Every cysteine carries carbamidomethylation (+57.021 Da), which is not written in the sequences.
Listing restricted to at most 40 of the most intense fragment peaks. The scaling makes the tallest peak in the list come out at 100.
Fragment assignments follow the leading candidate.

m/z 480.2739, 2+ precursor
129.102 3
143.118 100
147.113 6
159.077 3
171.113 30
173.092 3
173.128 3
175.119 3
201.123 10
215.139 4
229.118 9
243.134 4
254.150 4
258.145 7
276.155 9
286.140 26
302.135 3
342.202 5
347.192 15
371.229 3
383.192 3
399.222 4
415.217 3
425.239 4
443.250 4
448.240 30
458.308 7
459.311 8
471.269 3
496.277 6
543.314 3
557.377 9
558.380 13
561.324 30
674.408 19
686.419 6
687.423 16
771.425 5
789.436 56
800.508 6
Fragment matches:
y(1): 147.113
y(2): 276.155
y(3): 347.192
y(4): 448.240
y(5): 561.324
y(6): 674.408
y(7): 789.436
b(2): 171.113
b(3): 286.140
b(4): 399.222
y(1)-H2O: 129.102
y(5)-H2O: 543.314
y(7)-H2O: 771.425
y(8)-NH3++: 443.250
a(2): 143.118
a(3): 258.145
a(4): 371.229
p-H2O++: 471.269
int TA: 173.092
int LD-CO: 201.123
int LT: 215.139
int LD: 229.118
int TAE: 302.135
int LDL: 342.202
int LTAE: 415.217
Best match: GLDLLTAEK
Assignment confidence: 99%
Other contenders: none in contention
Elemental formula: C42H74N10O15
Precursor mass error: -0.3 ppm
Matched intensity: 81%
Backbone bonds with an ion: 7 of 8

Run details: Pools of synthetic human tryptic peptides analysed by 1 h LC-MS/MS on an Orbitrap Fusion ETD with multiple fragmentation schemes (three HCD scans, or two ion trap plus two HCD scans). Fragment ions were generated by HCD. The peptides are synthetic standards.